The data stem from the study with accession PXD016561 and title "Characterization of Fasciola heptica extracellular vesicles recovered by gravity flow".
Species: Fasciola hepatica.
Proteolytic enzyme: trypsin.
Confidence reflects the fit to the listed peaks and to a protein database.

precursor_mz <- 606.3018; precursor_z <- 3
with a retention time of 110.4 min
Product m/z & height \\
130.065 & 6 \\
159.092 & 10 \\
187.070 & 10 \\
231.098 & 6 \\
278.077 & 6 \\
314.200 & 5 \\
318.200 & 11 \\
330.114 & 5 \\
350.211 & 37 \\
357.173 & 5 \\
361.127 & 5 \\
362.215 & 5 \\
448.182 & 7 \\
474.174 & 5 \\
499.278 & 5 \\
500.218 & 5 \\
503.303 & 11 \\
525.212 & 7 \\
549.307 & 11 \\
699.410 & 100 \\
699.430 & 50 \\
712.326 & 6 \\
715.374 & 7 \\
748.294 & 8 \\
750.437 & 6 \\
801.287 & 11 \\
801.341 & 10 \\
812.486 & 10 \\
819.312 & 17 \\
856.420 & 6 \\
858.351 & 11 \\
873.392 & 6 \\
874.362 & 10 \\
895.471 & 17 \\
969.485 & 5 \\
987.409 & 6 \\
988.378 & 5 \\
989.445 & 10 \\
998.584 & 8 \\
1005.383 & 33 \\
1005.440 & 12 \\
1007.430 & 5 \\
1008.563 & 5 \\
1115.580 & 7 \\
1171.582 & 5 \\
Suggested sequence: DAAMTEEAWIPVTQVR
Match confidence: very likely, 90%
Molecular formula: C79H125N21O26S | Precursor error: +0.6 ppm | Matched intensity: 49% | From protein: Severin (D915_008120, A0A2H1C006) | Position in protein: 30-45 | Order not shown by the fragments: D1-A2, A3-E7, P11-V12, T13-R16
Peaks accounted for:
mz,ion
699.41,y6
350.21,y6(2+)
1005.38,b9
819.31,b8
503.30,y4
801.29,b8-18
159.09,imm W
187.07,b2
812.49,y7
748.29,b7
998.58,y8
231.10,TE internal